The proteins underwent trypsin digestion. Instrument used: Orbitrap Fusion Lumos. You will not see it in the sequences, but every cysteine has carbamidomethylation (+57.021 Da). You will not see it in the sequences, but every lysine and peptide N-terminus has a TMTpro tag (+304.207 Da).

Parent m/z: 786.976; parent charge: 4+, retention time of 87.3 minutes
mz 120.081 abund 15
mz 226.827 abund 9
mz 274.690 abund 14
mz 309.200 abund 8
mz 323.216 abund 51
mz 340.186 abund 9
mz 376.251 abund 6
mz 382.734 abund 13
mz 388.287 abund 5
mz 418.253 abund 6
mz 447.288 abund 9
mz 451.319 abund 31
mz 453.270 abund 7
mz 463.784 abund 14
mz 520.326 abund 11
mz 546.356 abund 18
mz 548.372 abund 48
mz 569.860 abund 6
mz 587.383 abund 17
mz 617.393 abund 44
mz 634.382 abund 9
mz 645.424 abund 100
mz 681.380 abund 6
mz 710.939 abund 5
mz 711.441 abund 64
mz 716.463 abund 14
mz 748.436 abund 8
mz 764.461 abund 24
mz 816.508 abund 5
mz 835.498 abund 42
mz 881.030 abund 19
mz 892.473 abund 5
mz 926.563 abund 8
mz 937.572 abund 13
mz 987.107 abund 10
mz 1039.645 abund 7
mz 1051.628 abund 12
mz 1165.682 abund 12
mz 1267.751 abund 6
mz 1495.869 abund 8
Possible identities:
1. AAVAFAPGKPLEIVEIDVAPPK	99%
Mods: only the fixed ones; Elemental formula: C129[13C]21H245N27[15N]6O38; Calculated mass: 3143.8780 Da; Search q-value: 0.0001; Precursor neutral mass: 3143.875 Da; Order taken from the database: P7-K9, P10-L11, I16-D17
Identified fragments: 120.081 (imm F), 274.690 (y2++), 323.216 (y3++), 340.186 (internal PLE), 376.251 (b1), 447.288 (b2), 451.319 (y1), 453.270 (internal PLEI), 546.356 (b3), 548.372 (y2), 587.383 (internal PGK), 617.393 (b4), 645.424 (y3), 681.380 (internal PLEIVE), 711.441 (b9++), 716.463 (y4), 748.436 (y11-H2O++), 764.461 (b5), 816.508 (b11++), 835.498 (b6), 881.030 (b12++), 926.563 (internal PGKPLE), 937.572 (b13++), 987.107 (b14++), 1051.628 (b15++), 1165.682 (b17++), 1495.869 (y11-H2O)